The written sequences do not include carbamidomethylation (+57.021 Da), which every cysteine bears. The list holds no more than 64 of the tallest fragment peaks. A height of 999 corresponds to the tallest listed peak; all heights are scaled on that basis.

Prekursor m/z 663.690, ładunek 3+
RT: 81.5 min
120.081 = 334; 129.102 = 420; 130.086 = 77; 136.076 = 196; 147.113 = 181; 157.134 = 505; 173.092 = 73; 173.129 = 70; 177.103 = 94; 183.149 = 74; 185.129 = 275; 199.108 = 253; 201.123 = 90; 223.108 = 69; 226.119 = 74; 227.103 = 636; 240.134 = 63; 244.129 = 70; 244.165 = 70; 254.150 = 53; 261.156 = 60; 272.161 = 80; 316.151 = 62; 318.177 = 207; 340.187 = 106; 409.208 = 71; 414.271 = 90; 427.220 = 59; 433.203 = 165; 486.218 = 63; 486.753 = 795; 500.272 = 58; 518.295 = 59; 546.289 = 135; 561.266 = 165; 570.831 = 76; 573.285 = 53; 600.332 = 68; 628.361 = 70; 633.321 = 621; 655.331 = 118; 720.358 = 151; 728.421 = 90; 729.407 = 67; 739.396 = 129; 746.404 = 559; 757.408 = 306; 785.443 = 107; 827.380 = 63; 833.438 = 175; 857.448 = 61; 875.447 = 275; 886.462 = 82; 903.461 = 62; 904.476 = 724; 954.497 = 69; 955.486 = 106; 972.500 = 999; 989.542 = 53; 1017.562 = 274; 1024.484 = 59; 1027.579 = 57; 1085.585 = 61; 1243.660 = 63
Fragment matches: y(1) +K at 147.113, y(2) +N at 261.156, y(3) +G at 318.177, y(4) +D at 433.203, y(5) +L at 546.289, y(6) +S at 633.321, y(7) +I at 746.404, y(8) +E at 875.447, y(9) +P at 972.500, y(9)^2 at 486.753, y(10) +I at 1085.585, b(2) +AL at 185.129, b(3) +S at 272.161, b(5) +LD at 500.272, b(6) +K at 628.361, b(7) +E at 757.408, b(8) +F at 904.476, b(9) +I at 1017.562, b(11) +PE at 1243.660, y(1)-18 at 129.102, y(1)-17 at 130.086, y(2)-17 at 244.129, y(9)-18 at 954.497, b(3)-18 at 254.150, b(7)-18 at 739.396, b(8)-18 at 886.462, a(2) at 157.134, a(3) at 244.165, LS-28 internal at 173.129, PE-28 internal at 199.108, LS internal at 201.123, PE internal at 227.103, SLD internal at 316.151, IPE internal at 340.187, PEIS internal at 427.220, KEFI internal at 518.295, PEISLD internal at 655.331, imm(F) at 120.081
First choice: ALSLDKEFIPEISLDGNK (prob. 0.99)
Modified residues: none
Calculated monoisotopic mass: 1988.0466 Da
Organism: Dicentrarchus labrax
Measured neutral mass: 1988.048 Da
Order not fixed by the main ion series: A1-L2, L4-D5

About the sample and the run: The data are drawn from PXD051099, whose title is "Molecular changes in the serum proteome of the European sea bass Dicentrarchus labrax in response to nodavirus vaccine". The sample was taken from Dicentrarchus labrax. Experimental condition: material: blood serum. The sample was digested using trypsin. Run on Orbitrap Exploris 480.